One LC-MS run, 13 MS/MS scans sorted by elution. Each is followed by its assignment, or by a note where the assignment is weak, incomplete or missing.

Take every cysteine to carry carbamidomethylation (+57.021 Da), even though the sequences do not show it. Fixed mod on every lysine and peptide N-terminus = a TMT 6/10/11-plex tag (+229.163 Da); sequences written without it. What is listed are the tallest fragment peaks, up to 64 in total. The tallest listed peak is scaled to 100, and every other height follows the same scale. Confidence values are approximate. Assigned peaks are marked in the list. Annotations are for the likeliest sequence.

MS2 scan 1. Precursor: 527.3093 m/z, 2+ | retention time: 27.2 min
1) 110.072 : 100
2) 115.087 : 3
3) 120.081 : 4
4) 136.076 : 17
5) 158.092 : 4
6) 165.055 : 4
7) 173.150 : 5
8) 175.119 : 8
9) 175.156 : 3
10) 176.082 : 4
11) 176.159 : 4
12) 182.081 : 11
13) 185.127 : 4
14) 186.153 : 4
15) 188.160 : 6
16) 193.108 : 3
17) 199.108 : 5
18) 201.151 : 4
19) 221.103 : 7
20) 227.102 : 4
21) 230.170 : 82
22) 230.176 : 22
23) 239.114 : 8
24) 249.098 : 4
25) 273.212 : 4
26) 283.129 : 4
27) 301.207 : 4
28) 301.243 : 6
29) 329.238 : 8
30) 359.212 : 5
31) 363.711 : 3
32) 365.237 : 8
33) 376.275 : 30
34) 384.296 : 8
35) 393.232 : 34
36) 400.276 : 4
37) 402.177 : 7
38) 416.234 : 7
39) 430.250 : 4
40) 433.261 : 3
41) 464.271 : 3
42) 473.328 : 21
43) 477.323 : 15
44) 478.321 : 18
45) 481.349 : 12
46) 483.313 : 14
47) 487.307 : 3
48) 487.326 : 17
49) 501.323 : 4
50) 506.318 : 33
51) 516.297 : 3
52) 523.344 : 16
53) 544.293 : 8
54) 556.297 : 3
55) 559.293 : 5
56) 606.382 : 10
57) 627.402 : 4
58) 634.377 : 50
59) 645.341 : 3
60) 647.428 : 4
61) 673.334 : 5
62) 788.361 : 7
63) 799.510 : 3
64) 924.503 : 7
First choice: unassigned

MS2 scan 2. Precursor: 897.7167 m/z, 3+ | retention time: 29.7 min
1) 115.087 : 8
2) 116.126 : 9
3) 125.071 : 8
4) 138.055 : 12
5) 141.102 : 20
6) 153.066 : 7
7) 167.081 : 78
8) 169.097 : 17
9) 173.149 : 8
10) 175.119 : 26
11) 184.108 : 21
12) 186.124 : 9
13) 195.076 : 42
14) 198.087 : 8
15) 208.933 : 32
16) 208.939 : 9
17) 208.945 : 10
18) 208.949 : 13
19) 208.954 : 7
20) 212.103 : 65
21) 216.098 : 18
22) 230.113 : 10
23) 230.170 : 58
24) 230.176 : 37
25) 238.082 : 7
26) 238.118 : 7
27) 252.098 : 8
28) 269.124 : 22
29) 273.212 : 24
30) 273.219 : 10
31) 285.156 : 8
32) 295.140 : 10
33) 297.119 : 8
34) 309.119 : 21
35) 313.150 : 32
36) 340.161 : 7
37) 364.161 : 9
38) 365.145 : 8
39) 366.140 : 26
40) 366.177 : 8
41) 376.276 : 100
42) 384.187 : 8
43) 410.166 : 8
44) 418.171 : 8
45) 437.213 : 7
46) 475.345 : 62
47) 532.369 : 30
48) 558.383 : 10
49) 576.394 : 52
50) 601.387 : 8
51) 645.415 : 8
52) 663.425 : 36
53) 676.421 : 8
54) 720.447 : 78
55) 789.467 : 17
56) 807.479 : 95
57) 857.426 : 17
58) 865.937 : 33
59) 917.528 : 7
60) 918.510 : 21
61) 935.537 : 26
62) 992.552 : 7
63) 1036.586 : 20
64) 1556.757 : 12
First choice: unassigned

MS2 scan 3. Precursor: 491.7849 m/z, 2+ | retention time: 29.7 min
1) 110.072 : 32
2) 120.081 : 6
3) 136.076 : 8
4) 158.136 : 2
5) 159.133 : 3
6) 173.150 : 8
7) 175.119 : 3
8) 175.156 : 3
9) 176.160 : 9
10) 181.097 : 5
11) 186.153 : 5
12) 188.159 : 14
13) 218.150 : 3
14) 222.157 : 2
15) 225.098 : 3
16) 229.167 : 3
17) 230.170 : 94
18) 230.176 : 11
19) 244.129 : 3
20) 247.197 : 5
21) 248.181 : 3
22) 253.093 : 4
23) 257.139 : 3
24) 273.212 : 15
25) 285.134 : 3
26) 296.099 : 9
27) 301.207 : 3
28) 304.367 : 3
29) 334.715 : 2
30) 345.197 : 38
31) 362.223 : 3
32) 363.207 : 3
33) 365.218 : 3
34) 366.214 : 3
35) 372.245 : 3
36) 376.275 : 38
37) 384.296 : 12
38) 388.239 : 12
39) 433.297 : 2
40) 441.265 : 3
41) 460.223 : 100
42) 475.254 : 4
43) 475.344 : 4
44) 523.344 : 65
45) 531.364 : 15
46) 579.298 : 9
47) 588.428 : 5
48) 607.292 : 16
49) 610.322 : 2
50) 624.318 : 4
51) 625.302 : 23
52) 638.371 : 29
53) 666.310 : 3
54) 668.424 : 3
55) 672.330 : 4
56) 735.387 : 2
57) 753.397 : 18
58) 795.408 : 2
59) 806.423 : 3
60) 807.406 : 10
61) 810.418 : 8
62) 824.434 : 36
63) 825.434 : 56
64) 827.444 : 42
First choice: none found

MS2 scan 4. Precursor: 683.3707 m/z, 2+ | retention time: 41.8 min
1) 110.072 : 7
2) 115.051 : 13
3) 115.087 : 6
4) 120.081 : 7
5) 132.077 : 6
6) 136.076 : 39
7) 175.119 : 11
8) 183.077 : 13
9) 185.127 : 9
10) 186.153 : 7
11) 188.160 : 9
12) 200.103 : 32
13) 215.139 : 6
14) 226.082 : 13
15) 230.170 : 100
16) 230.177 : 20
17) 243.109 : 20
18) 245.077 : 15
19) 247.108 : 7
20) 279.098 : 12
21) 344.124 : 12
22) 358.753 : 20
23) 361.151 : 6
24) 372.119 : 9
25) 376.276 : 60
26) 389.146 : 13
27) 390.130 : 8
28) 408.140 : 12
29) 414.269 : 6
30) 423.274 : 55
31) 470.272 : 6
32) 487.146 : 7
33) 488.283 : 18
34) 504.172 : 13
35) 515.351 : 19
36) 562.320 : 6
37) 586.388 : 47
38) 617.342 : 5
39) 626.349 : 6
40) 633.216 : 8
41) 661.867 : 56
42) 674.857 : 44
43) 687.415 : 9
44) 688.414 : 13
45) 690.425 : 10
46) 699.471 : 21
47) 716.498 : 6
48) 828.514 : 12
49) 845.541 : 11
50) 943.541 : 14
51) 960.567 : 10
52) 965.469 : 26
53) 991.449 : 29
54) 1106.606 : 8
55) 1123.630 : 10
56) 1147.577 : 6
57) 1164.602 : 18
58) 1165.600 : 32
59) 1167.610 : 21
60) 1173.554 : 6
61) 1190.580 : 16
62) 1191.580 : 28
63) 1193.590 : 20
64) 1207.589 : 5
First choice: none found

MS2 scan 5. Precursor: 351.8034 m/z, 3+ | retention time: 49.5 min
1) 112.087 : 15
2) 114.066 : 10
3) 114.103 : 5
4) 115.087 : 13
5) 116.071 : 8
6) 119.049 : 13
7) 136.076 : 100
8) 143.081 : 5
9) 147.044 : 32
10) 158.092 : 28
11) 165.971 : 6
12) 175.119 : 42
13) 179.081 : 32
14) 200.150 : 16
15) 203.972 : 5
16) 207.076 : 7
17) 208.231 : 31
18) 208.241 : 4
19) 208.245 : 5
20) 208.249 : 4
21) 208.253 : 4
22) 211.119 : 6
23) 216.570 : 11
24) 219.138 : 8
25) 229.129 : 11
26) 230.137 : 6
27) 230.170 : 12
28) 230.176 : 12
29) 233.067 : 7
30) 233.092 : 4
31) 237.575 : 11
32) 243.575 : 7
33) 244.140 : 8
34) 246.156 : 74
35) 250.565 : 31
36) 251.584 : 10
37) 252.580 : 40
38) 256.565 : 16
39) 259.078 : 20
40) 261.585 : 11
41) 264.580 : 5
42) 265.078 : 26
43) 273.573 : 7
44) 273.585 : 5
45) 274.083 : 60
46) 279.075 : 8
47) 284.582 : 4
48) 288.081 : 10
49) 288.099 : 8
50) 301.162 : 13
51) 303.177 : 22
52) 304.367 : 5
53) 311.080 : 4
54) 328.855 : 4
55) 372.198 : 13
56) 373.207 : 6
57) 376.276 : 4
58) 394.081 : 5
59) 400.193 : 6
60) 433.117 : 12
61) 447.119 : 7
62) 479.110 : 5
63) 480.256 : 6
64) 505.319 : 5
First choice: unknown

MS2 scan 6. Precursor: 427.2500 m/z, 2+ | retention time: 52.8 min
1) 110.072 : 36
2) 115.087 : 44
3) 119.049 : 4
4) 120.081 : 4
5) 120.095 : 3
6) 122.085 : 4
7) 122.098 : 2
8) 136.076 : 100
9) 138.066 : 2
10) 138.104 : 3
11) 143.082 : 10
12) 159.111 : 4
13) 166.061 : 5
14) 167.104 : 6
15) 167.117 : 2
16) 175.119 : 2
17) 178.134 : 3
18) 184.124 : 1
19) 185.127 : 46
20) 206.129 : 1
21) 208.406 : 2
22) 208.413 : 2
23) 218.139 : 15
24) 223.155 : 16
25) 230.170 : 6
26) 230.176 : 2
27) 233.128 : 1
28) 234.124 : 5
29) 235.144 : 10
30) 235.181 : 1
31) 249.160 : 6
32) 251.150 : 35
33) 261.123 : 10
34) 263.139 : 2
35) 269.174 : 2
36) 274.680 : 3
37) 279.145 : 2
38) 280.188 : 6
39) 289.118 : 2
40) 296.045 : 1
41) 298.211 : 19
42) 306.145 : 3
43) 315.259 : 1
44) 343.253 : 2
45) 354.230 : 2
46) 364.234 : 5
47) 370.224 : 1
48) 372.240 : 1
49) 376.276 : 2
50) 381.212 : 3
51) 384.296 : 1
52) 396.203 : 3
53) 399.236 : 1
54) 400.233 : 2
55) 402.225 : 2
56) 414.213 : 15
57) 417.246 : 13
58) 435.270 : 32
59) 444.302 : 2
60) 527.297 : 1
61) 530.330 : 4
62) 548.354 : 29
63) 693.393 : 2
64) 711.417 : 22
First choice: no confident match

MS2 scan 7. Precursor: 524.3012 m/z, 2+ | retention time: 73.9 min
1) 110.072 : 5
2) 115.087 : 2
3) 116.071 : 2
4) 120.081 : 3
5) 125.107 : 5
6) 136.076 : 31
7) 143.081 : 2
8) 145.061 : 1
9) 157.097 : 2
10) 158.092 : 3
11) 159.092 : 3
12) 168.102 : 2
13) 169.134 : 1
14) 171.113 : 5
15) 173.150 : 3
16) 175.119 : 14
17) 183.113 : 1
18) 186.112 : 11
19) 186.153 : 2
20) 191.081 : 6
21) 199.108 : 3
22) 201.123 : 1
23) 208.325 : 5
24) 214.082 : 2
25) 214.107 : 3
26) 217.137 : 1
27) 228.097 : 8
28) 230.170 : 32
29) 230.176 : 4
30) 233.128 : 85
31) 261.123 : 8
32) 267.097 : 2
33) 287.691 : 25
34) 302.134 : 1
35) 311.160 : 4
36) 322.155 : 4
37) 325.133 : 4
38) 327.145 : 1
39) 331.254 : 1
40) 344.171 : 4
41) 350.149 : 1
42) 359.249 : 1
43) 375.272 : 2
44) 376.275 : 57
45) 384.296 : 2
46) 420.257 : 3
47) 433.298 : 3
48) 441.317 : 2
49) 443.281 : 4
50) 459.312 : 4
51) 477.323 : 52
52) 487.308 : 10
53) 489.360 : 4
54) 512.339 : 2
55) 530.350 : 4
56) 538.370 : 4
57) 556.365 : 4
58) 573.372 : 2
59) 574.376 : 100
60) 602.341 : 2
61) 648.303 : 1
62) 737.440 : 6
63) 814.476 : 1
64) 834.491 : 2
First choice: no reliable match

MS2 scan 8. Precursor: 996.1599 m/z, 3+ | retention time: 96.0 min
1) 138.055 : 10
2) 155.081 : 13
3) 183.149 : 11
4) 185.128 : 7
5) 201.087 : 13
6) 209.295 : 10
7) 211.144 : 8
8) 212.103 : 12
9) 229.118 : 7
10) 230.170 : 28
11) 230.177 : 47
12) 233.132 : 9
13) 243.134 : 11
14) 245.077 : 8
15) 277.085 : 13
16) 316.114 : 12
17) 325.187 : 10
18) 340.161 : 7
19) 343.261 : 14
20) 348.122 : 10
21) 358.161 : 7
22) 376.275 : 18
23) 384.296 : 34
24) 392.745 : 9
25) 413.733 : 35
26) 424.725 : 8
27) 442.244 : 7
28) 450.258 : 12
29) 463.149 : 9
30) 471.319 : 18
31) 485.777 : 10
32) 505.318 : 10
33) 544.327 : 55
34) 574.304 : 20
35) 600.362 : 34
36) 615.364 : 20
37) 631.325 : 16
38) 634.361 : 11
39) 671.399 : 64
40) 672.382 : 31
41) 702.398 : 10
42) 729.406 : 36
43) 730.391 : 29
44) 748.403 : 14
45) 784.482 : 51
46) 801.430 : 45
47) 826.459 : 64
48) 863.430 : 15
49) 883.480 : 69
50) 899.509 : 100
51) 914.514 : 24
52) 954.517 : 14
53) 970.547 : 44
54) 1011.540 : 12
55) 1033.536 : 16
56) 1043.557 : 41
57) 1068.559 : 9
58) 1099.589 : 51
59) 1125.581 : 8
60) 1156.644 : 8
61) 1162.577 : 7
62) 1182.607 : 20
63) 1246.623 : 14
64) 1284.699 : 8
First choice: no confident match
Seems to contain ions of: TQDGVALEIQPLNSQEGIDNEEK, charge 3, m/z 995.86; its peaks: y1 376.275, y2 505.318, b3 574.304, b4 631.325, y3 634.361, b5 730.391, y4 748.403, b6 801.430, y5 863.430, b7 914.514, y7 1033.536, b8 1043.557, b9 1156.644, y8 1162.577, b10 1284.699

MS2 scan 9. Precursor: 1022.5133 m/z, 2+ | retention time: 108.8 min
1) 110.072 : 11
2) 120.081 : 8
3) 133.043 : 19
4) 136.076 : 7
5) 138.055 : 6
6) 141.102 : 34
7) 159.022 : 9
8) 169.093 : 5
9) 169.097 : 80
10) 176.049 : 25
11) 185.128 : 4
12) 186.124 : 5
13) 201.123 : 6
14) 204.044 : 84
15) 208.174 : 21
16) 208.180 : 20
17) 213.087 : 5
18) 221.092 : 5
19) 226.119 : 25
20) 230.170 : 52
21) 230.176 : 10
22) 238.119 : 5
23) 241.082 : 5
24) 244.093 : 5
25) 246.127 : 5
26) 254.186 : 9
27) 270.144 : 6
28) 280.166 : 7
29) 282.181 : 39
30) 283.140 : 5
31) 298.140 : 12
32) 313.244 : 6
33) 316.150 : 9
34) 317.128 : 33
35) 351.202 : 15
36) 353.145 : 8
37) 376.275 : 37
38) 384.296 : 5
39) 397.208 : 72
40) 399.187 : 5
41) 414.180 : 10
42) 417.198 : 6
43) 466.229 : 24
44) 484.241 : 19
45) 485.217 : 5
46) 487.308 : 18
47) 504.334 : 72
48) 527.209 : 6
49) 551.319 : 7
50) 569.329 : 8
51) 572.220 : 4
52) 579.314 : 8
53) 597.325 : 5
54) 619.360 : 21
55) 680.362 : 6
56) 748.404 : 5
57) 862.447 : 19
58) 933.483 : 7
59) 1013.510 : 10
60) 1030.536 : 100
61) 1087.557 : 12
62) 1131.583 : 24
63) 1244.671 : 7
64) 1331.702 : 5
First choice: not identified

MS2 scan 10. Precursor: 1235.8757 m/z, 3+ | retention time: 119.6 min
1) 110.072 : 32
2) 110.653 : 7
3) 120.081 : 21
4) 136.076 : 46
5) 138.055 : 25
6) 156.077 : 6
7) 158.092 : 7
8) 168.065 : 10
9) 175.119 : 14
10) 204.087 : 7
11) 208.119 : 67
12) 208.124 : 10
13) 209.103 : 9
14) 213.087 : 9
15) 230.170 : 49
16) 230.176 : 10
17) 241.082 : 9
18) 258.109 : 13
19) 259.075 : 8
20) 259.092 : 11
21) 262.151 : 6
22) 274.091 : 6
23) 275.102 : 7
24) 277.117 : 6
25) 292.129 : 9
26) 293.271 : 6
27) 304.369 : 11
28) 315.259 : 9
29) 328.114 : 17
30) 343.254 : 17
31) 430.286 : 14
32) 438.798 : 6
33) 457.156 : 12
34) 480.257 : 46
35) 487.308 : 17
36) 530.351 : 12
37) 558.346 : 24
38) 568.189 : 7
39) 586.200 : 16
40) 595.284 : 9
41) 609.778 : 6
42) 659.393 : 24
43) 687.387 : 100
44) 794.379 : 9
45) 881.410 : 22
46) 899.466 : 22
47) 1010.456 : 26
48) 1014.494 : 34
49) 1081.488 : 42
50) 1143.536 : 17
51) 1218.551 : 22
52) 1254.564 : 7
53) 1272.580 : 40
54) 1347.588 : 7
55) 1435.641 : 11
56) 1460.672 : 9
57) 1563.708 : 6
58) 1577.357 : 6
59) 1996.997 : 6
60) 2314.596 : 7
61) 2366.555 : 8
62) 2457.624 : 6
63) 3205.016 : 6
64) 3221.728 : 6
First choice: no reliable match
Seems to contain ions of: LSGAEPDDEEYQEFEEM(ox)LEHAESAQDFASR, charge 3, m/z 1235.54; its peaks: y1 175.119, y2 262.151, b2 430.286, y4 480.257, b3 487.308, b4 558.346, y5 595.284, b5 687.387, y7 794.379, y8 881.410, b7 899.466, y9 1010.456, b8 1014.494, y10 1081.488, b9 1143.536, y11 1218.551, b10 1272.580, y12 1347.588, b11 1435.641, y13 1460.672, b12 1563.708

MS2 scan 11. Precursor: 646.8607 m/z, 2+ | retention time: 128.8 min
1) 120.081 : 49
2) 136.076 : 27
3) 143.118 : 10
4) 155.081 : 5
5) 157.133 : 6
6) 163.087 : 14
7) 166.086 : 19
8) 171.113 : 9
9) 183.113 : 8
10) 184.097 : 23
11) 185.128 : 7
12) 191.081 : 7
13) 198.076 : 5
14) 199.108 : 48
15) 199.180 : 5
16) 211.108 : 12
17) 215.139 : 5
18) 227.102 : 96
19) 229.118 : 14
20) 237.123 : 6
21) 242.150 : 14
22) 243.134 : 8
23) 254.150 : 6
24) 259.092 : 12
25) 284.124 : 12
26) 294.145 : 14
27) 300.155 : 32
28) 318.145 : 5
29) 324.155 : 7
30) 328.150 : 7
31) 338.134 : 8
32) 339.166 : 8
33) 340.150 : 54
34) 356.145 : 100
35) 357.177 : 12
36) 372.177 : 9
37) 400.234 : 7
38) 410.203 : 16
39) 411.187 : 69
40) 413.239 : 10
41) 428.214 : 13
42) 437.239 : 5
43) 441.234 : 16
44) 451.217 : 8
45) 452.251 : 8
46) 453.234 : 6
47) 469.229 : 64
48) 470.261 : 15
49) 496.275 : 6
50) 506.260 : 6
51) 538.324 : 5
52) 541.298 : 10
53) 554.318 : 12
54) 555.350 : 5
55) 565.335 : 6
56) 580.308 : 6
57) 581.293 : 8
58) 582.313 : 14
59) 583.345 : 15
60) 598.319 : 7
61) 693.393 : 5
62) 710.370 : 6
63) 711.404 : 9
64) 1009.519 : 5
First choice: no reliable match

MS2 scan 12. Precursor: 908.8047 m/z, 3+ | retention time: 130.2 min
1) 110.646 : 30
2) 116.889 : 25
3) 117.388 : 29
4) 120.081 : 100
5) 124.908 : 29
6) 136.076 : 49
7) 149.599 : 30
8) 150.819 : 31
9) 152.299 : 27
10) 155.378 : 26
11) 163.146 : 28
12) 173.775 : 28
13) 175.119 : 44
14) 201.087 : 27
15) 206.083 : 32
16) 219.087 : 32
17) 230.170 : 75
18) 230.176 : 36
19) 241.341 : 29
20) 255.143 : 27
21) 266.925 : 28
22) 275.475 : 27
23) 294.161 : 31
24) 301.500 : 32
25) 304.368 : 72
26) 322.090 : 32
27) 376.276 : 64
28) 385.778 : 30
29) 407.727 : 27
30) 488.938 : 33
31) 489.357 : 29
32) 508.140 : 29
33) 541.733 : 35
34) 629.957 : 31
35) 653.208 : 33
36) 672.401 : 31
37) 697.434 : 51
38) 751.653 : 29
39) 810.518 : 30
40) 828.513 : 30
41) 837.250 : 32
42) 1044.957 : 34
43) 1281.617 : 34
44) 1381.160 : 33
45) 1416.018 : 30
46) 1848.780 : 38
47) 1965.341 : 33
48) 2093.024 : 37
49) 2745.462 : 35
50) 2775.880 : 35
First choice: no peptide assigned

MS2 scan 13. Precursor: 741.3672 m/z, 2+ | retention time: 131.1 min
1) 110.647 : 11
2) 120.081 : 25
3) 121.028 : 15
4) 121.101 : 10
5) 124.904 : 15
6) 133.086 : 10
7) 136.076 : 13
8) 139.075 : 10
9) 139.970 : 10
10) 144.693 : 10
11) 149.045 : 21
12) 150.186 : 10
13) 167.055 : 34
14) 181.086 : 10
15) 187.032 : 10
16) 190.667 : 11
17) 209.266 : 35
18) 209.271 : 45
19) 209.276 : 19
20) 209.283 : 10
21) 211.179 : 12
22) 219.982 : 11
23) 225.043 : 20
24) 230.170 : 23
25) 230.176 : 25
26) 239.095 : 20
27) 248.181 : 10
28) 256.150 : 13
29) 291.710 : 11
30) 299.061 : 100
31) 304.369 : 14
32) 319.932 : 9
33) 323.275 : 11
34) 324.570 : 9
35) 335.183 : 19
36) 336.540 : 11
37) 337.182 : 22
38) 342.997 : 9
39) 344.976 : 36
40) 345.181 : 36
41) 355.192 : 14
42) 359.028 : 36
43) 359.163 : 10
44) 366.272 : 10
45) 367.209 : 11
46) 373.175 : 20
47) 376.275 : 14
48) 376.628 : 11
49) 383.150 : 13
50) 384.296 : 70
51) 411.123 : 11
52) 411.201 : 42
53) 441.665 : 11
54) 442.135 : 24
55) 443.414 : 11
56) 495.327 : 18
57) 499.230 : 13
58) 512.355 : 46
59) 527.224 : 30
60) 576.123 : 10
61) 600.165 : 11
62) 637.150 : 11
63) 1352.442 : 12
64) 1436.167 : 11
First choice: unassigned

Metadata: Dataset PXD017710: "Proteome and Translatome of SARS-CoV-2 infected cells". The sample analysed here came from Homo sapiens. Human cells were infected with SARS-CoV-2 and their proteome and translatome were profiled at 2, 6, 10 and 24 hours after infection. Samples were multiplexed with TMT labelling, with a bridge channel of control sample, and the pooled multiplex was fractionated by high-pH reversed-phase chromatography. Experimental condition: run type: fraction series; material: cells; fraction: 2. Digestion of the proteins employed trypsin. Instrument: Q Exactive HF; fragmentation: HCD.